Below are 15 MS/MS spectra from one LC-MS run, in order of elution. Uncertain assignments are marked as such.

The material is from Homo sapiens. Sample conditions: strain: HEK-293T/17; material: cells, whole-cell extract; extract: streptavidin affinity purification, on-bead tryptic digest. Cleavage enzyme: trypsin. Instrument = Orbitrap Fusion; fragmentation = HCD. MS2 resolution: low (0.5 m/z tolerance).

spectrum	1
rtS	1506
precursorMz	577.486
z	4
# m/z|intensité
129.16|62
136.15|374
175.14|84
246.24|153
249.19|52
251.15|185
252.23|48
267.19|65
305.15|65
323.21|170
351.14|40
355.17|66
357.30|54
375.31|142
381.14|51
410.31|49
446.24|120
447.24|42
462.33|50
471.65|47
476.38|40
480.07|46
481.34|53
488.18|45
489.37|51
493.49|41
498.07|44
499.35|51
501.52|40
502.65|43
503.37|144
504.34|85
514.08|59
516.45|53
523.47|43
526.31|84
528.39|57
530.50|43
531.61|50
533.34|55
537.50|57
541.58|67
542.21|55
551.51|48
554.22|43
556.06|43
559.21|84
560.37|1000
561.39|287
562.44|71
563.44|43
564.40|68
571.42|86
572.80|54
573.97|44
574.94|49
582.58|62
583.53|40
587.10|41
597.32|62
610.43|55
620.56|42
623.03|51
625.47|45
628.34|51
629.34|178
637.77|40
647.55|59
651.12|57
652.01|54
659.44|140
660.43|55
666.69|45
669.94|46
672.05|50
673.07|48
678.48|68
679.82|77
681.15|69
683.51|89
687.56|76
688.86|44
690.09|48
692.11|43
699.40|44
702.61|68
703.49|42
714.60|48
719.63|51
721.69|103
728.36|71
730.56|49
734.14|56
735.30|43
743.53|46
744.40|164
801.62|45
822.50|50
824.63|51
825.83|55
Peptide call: none found
Observed mass: 2305.915 Da

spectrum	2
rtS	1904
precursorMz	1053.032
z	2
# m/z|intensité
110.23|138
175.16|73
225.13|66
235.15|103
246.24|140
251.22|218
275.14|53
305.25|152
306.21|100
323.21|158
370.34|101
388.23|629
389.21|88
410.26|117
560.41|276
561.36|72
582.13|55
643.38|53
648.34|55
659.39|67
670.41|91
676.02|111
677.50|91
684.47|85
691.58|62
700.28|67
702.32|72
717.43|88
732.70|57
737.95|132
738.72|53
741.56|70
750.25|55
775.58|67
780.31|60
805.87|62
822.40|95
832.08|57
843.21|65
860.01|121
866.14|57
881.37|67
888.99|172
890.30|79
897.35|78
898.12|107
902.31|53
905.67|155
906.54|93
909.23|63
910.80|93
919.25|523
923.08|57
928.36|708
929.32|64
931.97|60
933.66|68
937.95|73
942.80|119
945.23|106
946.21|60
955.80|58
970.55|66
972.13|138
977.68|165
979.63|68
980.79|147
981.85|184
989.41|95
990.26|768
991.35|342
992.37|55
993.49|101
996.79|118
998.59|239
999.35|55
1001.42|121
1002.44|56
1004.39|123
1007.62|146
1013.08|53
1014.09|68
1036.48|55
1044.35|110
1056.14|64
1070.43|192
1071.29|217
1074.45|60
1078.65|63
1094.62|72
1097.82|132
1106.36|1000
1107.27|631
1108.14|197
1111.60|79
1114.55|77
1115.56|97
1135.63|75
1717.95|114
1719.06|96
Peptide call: LHHPAQGSAAGTPYPSSASLR (99%)
Chemical formula: C91H141N29O29
Calculated monoisotopic mass: 2104.0450 Da
Protein: Protein diaphanous homolog 3 (DIAPH3, Q9NSV4)
Residues: 8-28
Observed mass: 2104.049 Da
Fragment matches:
175.16,y1
717.43,y7
977.68,y9
1078.65,y10
1135.63,y11
775.58,y16++
1717.95,y18
928.36,y19++
996.79,y20++
251.22,b2
388.23,b3
684.47,b6
741.56,b7
970.55,b10
700.28,y7-NH3
919.25,y19-H2O++
370.34,b3-H2O
881.37,b9-H2O
1111.60,b12-NH3
1044.35,precursor-H2O++
110.23,imm H
389.21,b3 isotope
1719.06,y18 isotope

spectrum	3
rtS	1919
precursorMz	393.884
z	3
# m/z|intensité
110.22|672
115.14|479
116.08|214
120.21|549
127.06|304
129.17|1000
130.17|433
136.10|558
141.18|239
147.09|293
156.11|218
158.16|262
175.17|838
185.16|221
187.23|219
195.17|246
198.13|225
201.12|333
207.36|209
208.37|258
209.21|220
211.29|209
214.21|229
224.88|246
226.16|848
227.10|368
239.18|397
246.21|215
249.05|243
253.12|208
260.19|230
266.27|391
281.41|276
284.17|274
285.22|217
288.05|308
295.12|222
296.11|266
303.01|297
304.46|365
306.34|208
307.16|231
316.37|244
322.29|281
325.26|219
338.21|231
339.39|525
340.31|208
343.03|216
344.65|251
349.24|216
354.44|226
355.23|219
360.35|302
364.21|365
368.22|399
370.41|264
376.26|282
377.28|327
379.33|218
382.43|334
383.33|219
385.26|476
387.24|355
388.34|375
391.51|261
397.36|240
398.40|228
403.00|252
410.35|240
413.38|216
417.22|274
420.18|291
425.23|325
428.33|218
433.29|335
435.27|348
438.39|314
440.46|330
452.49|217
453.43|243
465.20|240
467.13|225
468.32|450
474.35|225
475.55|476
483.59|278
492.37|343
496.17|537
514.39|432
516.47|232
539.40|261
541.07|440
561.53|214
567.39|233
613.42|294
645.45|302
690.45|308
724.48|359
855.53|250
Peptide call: VPQIEVETHK (99%)
Chemical formula: C52H86N14O17
Calculated monoisotopic mass: 1178.6295 Da
Protein: Cytoplasmic dynein 1 heavy chain 1 (DYNC1H1, Q14204)
Residues: 2552-2561
Observed mass: 1178.630 Da
Fragment matches:
147.09,y1
385.26,y3
514.39,y4
613.42,y5
855.53,y7
428.33,y7++
492.37,y8++
541.07,y9++
325.26,b3
438.39,b4
567.39,b5
284.17,y2 or b5++
307.16,y5++ or b3-H2O
110.22,imm H

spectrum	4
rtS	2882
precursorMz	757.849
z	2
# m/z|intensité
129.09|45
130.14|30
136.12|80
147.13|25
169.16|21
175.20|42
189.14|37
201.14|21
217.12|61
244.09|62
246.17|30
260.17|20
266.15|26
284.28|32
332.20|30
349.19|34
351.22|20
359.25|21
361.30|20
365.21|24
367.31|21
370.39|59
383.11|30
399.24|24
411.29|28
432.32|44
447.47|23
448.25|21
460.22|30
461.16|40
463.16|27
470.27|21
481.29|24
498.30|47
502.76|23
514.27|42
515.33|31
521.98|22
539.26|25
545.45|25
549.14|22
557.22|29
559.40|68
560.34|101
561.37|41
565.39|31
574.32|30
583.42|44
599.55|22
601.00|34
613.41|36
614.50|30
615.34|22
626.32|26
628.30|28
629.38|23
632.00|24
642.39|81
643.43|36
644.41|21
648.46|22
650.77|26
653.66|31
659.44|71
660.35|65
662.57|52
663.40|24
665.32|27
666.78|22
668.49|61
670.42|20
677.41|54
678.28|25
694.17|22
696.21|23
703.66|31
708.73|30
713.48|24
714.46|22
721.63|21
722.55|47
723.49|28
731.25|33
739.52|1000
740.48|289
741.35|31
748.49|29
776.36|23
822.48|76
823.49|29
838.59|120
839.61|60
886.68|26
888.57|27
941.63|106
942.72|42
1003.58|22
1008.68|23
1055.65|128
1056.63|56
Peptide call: SEDQNCVPPLQER (90%)
Protein: Protein PRRC2B (PRRC2B, Q5JSZ5)
Residues: 721-733
Observed mass: 1513.683 Da
Fragment matches:
175.20,y1
545.45,y4
642.39,y5
739.52,y6
838.59,y7
941.63,y8
1055.65,y9
217.12,b2
332.20,b3
460.22,b4
574.32,b5
677.41,b6
776.36,b7
557.22,b5-NH3
189.14,a2
643.43,y5 isotope
678.28,b6 isotope
740.48,y6 isotope
839.61,y7 isotope
942.72,y8 isotope
1056.63,y9 isotope

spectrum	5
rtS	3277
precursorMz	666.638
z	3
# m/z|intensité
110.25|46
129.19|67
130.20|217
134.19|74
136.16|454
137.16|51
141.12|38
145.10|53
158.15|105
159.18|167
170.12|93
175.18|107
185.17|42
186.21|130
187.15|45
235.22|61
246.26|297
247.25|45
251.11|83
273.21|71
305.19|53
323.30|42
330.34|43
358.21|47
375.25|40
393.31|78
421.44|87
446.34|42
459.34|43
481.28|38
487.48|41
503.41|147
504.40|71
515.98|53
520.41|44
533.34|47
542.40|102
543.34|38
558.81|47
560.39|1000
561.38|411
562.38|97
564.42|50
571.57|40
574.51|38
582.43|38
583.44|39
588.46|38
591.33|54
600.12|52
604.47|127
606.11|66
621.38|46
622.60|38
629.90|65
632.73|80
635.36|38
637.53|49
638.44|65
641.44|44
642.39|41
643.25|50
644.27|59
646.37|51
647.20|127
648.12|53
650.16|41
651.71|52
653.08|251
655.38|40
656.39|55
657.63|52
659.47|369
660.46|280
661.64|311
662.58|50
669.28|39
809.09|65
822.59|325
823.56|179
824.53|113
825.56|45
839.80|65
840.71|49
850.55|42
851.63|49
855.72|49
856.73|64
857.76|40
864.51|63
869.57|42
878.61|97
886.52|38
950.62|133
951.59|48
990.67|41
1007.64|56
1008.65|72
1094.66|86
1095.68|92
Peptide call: unidentified
Observed mass: 1996.892 Da

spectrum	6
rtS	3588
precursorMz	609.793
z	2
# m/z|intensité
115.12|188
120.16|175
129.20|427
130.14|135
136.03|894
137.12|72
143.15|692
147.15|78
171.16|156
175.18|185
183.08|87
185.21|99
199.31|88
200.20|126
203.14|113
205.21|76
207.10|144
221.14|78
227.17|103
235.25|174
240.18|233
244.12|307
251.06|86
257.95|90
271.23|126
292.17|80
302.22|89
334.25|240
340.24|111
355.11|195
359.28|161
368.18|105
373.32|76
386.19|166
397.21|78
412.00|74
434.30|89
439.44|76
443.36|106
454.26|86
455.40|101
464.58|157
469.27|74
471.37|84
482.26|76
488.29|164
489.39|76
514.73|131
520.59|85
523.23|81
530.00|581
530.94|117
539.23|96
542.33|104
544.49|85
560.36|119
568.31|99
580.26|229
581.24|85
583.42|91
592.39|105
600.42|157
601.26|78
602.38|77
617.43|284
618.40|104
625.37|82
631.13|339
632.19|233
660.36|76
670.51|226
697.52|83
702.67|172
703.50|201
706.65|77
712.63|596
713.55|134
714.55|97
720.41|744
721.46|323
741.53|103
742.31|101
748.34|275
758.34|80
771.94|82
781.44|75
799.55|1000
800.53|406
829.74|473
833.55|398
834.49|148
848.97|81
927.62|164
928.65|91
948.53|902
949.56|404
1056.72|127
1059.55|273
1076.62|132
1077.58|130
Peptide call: AAQDLCEEALR (90%)
Protein: Pre-mRNA-processing factor 6 (PRPF6, O94906)
Residues: 693-703
Observed mass: 1217.571 Da
Fragment matches:
175.18,y1
359.28,y3
488.29,y4
617.43,y5
720.41,y6
833.55,y7
948.53,y8
1076.62,y9
143.15,b2
271.23,b3
386.19,b4
602.38,b6
1059.55,y9-NH3
368.18,b4-H2O
482.26,b5-NH3
115.12,a2
471.37,y4-NH3 or a5
618.40,y5 isotope
721.46,y6 isotope
834.49,y7 isotope
949.56,y8 isotope

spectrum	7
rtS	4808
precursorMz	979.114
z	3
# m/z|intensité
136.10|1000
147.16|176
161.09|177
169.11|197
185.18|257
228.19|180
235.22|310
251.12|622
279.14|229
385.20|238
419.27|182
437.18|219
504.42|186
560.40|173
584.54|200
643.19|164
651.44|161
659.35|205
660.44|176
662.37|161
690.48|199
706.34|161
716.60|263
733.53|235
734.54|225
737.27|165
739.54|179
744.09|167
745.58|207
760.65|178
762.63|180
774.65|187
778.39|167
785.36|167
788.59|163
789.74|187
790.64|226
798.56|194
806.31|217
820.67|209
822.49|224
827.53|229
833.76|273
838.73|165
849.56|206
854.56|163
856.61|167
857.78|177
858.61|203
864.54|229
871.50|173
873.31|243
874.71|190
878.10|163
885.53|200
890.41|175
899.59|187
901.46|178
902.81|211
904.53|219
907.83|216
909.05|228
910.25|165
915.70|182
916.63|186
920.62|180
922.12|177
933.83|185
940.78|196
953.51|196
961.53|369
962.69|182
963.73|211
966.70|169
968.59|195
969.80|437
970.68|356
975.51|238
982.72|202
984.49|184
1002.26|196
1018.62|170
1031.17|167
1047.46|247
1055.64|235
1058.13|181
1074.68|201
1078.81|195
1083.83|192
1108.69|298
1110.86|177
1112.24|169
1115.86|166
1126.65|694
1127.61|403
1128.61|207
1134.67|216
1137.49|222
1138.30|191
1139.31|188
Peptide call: unassigned
Observed mass: 2934.320 Da

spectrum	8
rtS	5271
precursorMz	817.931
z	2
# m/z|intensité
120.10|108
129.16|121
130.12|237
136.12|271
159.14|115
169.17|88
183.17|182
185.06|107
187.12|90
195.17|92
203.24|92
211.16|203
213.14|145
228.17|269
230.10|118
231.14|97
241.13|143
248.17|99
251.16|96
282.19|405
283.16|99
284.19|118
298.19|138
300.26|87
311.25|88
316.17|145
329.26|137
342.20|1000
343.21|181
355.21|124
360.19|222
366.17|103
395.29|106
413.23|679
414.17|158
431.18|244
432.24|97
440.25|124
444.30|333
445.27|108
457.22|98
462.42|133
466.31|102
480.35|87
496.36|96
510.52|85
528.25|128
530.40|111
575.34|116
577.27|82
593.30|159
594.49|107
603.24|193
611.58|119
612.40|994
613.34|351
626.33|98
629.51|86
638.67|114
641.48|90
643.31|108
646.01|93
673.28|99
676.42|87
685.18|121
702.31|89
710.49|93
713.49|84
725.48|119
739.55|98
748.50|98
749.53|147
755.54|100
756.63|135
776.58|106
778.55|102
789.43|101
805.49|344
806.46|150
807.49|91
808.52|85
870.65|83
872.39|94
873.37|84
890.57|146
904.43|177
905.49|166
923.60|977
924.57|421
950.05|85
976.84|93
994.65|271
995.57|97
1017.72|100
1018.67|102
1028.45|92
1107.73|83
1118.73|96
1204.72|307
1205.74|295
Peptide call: [Acetyl]-SETAPLAPTIPAPAEK (95%)
Chemical formula: C73H119N17O25
Calculated monoisotopic mass: 1633.8563 Da
Protein: Histone H1.3 (H1-3, P16402)
Residues: 2-17
Observed mass: 1633.847 Da
Fragment matches:
444.30,y4
612.40,y6
725.48,y7
923.60,y9
462.42,y9++
994.65,y10
1107.73,y11
1204.72,y12
638.67,y13++
130.12,b1
360.19,b3
431.18,b4
528.25,b5
641.48,b6
129.16,y1-H2O
329.26,y3-H2O
241.13,b2-H2O
342.20,b3-H2O
413.23,b4-H2O
414.17,b4-H2O isotope
432.24,b4 isotope
445.27,y4 isotope
613.34,y6 isotope
924.57,y9 isotope
995.57,y10 isotope
1205.74,y12 isotope

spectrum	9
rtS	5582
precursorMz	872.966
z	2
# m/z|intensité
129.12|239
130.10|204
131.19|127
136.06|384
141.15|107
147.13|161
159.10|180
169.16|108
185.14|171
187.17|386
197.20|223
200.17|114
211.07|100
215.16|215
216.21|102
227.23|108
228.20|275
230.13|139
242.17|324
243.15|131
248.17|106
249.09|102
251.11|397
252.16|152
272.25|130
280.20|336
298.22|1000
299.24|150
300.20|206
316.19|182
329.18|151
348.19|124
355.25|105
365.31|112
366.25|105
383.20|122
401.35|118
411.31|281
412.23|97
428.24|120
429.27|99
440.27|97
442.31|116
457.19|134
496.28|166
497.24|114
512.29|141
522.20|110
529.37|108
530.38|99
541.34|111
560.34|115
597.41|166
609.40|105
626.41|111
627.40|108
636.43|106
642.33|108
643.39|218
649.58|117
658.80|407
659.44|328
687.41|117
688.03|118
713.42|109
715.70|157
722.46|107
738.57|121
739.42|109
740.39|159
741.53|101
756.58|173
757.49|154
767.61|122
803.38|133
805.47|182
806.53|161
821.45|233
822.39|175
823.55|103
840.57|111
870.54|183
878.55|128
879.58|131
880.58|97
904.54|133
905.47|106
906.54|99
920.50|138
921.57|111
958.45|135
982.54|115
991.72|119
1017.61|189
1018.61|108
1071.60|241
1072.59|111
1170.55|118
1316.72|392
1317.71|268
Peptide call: LTTLPSDFCGLTHLVK (90%)
Protein: Leucine-rich repeat-containing protein 59 (LRRC59, Q96AG4)
Residues: 51-66
Observed mass: 1743.917 Da
Fragment matches:
147.13,y1
496.28,y4
597.41,y5
767.61,y7
870.54,y8
1017.61,y9
1316.72,y12
658.80,y12++
215.16,b2
316.19,b3
429.27,b4
129.12,y1-H2O
228.20,y2-H2O
197.20,b2-H2O
298.22,b3-H2O
411.31,b4-H2O
187.17,a2
401.35,a4
412.23,b4-H2O isotope
1018.61,y9 isotope
1317.71,y12 isotope

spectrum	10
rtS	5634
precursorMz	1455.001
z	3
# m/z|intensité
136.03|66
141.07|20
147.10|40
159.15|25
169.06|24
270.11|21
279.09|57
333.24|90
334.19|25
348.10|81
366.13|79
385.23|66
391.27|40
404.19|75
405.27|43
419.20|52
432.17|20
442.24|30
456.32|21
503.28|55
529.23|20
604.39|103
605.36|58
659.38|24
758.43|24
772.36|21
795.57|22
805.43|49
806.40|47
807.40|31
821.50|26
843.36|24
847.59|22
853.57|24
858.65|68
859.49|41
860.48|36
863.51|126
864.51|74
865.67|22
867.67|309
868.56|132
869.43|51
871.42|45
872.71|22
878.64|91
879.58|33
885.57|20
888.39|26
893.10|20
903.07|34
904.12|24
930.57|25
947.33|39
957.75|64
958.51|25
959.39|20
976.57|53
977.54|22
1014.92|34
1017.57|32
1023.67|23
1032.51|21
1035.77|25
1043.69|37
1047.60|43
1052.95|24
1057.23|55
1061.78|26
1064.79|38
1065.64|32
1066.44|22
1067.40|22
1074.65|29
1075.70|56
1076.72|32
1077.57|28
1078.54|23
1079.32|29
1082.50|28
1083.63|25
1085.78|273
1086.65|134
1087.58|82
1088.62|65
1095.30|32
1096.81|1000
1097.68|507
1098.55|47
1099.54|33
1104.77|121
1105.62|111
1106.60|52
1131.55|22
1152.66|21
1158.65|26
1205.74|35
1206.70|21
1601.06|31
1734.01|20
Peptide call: no confident match
Observed mass: 4361.981 Da

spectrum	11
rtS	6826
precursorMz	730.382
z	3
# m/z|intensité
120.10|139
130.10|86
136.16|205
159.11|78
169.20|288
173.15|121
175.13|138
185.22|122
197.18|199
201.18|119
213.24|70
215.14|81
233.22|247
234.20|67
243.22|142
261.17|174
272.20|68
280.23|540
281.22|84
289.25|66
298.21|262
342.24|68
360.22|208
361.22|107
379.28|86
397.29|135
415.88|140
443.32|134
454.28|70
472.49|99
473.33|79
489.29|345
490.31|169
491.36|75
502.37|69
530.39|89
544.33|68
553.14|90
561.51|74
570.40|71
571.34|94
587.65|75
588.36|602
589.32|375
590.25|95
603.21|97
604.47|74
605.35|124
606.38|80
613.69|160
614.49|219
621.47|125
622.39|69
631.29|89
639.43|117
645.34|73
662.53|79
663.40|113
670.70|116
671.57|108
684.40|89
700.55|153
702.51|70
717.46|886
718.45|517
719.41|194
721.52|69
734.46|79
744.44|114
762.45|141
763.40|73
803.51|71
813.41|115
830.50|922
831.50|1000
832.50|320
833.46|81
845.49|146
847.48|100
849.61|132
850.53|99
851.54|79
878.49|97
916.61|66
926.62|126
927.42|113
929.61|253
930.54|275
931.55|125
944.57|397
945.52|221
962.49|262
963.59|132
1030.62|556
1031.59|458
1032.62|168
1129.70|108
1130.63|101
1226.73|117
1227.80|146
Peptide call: no reliable match
Observed mass: 2188.124 Da

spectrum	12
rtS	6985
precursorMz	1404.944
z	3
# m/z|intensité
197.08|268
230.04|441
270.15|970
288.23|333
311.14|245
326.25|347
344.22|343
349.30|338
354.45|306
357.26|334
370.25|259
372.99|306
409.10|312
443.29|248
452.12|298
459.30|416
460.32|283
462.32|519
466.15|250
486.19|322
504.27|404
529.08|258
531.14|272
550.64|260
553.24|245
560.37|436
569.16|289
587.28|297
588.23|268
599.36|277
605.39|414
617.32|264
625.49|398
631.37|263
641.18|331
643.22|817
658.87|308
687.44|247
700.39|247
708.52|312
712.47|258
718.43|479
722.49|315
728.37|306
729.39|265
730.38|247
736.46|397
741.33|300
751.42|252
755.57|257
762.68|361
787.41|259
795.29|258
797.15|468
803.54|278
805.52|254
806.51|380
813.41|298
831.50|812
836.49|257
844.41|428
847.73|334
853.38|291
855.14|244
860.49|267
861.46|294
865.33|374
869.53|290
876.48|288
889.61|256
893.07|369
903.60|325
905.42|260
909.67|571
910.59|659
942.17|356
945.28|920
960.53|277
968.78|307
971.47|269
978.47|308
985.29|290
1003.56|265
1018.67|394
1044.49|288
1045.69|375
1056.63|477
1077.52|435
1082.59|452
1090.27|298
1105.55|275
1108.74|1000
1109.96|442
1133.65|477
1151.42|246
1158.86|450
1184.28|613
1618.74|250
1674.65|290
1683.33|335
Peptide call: unassigned
Observed mass: 4211.810 Da

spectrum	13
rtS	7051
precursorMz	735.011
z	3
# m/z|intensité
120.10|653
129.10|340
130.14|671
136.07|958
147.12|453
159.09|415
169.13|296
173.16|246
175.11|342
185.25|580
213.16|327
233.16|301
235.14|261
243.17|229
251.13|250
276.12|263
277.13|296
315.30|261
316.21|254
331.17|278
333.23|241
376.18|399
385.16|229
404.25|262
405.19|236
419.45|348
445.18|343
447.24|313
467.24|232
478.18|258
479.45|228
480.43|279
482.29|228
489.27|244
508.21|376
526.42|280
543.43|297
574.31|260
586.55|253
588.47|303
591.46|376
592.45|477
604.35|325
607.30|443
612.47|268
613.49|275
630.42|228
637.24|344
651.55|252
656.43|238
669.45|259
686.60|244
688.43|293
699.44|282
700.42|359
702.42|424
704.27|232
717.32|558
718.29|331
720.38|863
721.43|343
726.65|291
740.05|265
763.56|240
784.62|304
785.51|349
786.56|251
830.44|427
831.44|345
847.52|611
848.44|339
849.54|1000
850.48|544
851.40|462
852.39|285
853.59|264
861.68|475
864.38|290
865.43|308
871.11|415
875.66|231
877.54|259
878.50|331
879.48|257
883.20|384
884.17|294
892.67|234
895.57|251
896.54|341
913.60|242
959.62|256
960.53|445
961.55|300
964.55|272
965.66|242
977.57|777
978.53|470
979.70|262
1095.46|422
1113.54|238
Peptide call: SDLEM[Oxidation]QYETLQEELM[Oxidation]ALK (99%)
Chemical formula: C93H151N21O36S2
Calculated monoisotopic mass: 2202.0072 Da
Protein: Keratin, type I cytoskeletal 9 (KRT9, P35527)
Residues: 272-289
Observed mass: 2202.011 Da
Fragment matches:
147.12,y1
331.17,y3
478.18,y4
591.46,y5
849.54,y7
977.57,y8
445.18,b4
592.45,b5
1113.54,b9
243.17,y2-NH3
959.62,y8-H2O
175.11,a2
574.31,b5-H2O or y5-NH3
720.38,y6 or b6
136.07,imm Y
850.48,y7 isotope
978.53,y8 isotope

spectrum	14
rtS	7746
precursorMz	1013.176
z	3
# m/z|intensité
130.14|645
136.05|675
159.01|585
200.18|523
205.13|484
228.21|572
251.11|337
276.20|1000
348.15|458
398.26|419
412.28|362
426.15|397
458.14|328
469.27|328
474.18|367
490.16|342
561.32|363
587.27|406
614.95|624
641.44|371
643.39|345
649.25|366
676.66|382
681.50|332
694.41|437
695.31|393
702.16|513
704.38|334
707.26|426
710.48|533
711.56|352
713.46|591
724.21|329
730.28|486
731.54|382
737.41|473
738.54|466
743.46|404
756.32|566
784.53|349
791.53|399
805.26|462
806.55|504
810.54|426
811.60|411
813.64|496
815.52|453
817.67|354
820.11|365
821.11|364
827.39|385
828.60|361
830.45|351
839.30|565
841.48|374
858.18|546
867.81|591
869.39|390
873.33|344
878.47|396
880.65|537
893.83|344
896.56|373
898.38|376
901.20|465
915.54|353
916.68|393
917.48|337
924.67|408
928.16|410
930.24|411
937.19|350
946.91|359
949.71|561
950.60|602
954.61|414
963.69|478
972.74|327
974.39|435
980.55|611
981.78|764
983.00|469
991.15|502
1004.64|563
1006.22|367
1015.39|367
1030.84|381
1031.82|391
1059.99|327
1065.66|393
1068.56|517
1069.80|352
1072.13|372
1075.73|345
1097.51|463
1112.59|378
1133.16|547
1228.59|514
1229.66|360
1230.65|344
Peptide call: unassigned
Observed mass: 3036.506 Da

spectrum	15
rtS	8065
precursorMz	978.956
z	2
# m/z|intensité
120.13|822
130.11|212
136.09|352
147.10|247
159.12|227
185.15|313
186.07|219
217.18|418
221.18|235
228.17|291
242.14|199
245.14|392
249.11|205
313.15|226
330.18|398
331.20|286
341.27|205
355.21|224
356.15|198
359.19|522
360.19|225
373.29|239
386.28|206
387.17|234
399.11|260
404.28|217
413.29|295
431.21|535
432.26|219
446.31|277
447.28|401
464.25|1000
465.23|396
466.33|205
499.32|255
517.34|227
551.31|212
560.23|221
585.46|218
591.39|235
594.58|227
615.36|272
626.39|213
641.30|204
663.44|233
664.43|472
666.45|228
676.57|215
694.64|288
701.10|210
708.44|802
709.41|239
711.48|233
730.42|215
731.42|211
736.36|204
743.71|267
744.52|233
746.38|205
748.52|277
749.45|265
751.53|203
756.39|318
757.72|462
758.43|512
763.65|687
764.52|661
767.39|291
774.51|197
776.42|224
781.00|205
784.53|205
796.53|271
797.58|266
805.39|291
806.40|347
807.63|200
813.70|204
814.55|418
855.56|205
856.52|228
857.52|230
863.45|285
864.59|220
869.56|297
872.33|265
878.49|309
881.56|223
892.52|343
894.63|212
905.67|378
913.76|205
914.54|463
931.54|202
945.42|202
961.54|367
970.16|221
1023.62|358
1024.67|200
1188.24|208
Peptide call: [Gln->pyro-Glu]-QAFTPSSTMMEVFLQEK (98%)
Chemical formula: C87H133N19O28S2
Calculated monoisotopic mass: 1955.9009 Da
Protein: Ubiquitin-associated protein 2-like (UBAP2L, Q14157)
Residues: 422-438
Observed mass: 1955.897 Da
Fragment matches:
147.10,y1
404.28,y3
517.34,y4
664.43,y5
892.52,y7
1023.62,y8
814.55,y14++
330.18,b3
431.21,b4
615.36,b6
130.11,y1-NH3
386.28,y3-H2O
499.32,y4-H2O
313.15,b3-NH3
413.29,b4-H2O
763.65,y6 or y13++
970.16,precursor-H2O++
120.13,imm F
432.26,b4 isotope
1024.67,y8 isotope